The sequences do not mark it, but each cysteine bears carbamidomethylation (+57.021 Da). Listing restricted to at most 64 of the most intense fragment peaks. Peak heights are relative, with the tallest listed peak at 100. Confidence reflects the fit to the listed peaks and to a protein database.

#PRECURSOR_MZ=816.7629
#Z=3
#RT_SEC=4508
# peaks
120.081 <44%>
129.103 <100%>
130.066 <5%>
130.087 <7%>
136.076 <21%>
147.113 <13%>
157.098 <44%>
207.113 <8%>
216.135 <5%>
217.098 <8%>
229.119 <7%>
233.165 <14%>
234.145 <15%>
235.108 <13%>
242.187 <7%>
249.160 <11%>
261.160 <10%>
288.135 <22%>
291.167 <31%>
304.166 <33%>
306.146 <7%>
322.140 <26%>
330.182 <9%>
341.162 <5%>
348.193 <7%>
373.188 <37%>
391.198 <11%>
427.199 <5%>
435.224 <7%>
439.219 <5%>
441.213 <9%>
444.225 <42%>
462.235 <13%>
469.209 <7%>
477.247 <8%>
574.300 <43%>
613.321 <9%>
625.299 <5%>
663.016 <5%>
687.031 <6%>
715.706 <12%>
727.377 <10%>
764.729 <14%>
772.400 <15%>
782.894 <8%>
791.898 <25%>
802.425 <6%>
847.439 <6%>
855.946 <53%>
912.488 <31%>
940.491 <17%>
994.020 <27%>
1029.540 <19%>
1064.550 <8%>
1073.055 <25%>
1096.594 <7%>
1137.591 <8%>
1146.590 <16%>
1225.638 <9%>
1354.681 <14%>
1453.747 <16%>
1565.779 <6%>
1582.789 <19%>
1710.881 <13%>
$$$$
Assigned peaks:
- y1 +K, 147.113
- y2 +S, 234.145
- y3 +G, 291.167
- y4 +W, 477.247
- y5 +P, 574.300
- y7 +PT, 772.400
- y9 +PA, 940.491
- y10 +R, 1096.594
- y11 +E, 1225.638
- y11^2, 613.321
- y12 +E, 1354.681
- y13 +V, 1453.747
- y13^2, 727.377
- y14 +E, 1582.789
- y14^2, 791.898
- y15 +K, 1710.881
- y15^2, 855.946
- y16^2 +I, 912.488
- y17^2 +Y, 994.020
- y18^2 +A, 1029.540
- y19^2 +S, 1073.055
- y19^3, 715.706
- y20^2 +F, 1146.590
- y20^3, 764.729
- b1 +(carb)-I, 157.098
- b2 +F, 304.166
- b3 +S, 391.198
- b4 +A, 462.235
- b5 +Y, 625.299
- y1-NH3, 130.087
- y2-H2O, 216.135
- y14-H2O^2, 782.894
- y15-NH3^2, 847.439
- y19-NH3^2, 1064.550
- y20-H2O^2, 1137.591
- b3-H2O, 373.188
- b4-H2O, 444.225
- a1, 129.103
- FS-CO internal, 207.113
- FS-H2O internal, 217.098
- EV internal, 229.119
- FS internal, 235.108
- IK internal, 242.187
- FSA-H2O internal, 288.135
- FSA internal, 306.146
- SAY internal, 322.140
- PWG internal, 341.162
- AYI internal, 348.193
- SAYI internal, 435.224
- FSAY internal, 469.209
- imm. F, 120.081
- imm. Y, 136.076
Plausible peptides:
1. (carb)-IFSAYIKEVEERPAPTPWGSK: 0.99
Formula: C113H170N28O33
Precursor error: +7.5 ppm
Share of listed intensity explained: 92%
Cleavages seen: 18 of 20
Protein: Actin-related protein 2/3 complex subunit 1B (ARPC1B, O15143)
Protein positions: 168-188
Order not fixed by the main ion series: P13-A14, P15-T16

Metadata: The sample is from Homo sapiens. The sample: clinical group: histologically normal; time: adult; material: natural killer cells; extract: basic reversed-phase peptide fractionation; method: basic reversed-phase fractionation, LTQ Orbitrap Elite; fraction: 28. The peptides come from proteins digested with trypsin. Fragmentation: HCD.